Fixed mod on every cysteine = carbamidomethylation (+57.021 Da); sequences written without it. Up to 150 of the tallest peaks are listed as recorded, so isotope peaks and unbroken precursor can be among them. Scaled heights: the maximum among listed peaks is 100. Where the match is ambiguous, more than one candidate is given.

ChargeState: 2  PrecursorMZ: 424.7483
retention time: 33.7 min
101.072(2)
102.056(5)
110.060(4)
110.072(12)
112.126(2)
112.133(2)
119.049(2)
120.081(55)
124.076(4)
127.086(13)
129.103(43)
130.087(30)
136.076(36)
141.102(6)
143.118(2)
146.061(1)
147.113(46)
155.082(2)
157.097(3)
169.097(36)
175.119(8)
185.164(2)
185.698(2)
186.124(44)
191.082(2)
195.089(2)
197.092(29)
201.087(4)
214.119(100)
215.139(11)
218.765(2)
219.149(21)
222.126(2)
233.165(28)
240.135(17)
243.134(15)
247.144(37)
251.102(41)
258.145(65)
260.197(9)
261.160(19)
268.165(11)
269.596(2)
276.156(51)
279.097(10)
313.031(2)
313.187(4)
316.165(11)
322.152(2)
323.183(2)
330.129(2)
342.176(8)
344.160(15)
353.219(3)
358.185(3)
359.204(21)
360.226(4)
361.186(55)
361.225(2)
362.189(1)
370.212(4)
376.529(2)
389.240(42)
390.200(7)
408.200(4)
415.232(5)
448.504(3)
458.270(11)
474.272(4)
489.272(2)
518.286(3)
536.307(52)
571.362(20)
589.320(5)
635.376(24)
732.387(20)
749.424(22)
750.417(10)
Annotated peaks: 147.113 [y1 +K]; 276.156 [y2 +E]; 389.240 [y3 +I]; 536.307 [y4 +F]; 635.376 [y5 +V]; 749.424 [y6 +N]; 214.119 [b2 +VN]; 313.187 [b3 +V]; 129.103 [y1-H2O]; 130.087 [y1-NH3]; 258.145 [y2-H2O]; 732.387 [y6-NH3]; 197.092 [b2-NH3]; 186.124 [a2]; 215.139 [int IE-CO]; 219.149 [int VF-CO]; 233.165 [int FI-CO]; 243.134 [int IE]; 247.144 [int VF]; 261.160 [int FI]; 360.226 [int VFI]; 361.186 [int NVF]; 390.200 [int FIE]; 474.272 [int NVFI]; 489.272 [int VFIE]; 102.056 [immonium E]; 120.081 [immonium F]; 362.189 [int NVF+i]
First choice: VNVFIEK - high, 99%
Bonds covered: 6 of 6
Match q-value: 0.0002
Measured neutral mass: 847.482 Da

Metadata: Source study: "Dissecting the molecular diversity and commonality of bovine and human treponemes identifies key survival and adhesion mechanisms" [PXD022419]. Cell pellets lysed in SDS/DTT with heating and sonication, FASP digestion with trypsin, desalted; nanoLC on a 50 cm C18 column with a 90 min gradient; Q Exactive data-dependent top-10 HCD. The sample: organism: Treponema pedis; material: cell pellet. enzyme=trypsin. The measurements were made on Q Exactive.